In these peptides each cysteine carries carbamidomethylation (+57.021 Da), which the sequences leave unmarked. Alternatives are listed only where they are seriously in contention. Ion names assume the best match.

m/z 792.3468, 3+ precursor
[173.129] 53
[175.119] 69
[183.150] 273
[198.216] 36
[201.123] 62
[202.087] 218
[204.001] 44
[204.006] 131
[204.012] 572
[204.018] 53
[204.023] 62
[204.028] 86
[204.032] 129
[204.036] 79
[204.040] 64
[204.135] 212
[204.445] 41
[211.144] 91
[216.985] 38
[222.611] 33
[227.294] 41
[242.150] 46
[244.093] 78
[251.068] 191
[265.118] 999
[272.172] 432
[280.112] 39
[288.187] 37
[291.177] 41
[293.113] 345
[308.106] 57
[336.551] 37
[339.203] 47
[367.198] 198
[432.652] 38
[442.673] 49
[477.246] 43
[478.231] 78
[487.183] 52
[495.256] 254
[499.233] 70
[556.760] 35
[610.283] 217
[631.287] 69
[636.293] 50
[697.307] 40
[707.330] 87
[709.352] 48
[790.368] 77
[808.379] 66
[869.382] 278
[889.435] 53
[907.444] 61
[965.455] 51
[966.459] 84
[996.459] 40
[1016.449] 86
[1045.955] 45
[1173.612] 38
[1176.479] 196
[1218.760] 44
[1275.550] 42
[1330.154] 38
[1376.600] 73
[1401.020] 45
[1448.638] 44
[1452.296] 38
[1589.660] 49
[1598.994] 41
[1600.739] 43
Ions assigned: y2 at 204.135; y3 at 367.198; y4 at 495.256; y5 at 610.283; y6 at 709.352; y7 at 869.382; y8 at 1016.449; y9 at 1176.479; y10 at 1275.550; y11 at 1376.600; b2 at 293.113; y4-18 at 477.246; y4-17 at 478.231; a2 at 265.118; PLQ internal at 339.203; PLQC internal at 499.233; PLQCH internal at 636.293; PLQCHA internal at 707.330
Hits:
1. YEPLQCHATVCFCVDQYGK [confident]
Theoretical neutral mass: 2374.0181 Da
Matched intensity: 44%
Backbone bonds with an ion: 11 of 18
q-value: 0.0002
Observed mass: 2374.019 Da

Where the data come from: Digest: trypsin. Data were collected on Q Exactive.